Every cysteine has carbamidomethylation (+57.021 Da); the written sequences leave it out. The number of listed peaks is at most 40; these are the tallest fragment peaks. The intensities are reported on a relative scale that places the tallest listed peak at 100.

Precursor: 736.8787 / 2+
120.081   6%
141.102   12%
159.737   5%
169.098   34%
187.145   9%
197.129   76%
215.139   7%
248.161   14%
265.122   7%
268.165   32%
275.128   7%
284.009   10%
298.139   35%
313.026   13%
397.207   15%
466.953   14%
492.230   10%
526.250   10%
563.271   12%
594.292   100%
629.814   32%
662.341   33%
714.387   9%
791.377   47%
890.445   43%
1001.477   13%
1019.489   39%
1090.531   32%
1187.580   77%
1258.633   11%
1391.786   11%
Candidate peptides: {"ITAPAEVEVADETK": "99%"}
Elemental formula: C63H105N15O25
Error: +1.5 ppm
Share of listed intensity explained: 89%
Bonds covered: 10 of 13
From protein: Casein kinase I isoform gamma-2 (CSNK1G2, P78368)
Matched peaks:
- 141.102: internal AP-CO
- 169.098: internal AP
- 187.145: a2
- 197.129: b2-H2O
- 215.139: b2
- 248.161: y2
- 268.165: b3-H2O
- 298.139: internal PAE
- 397.207: internal PAEV
- 492.230: y4
- 526.250: internal PAEVE
- 563.271: y5
- 594.292: y11++
- 629.814: y12++
- 662.341: y6
- 791.377: y7
- 890.445: y8
- 1001.477: y9-H2O
- 1019.489: y9
- 1090.531: y10
- 1187.580: y11
- 1258.633: y12

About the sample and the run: The biological source of the sample is Homo sapiens. Fragmentation by HCD.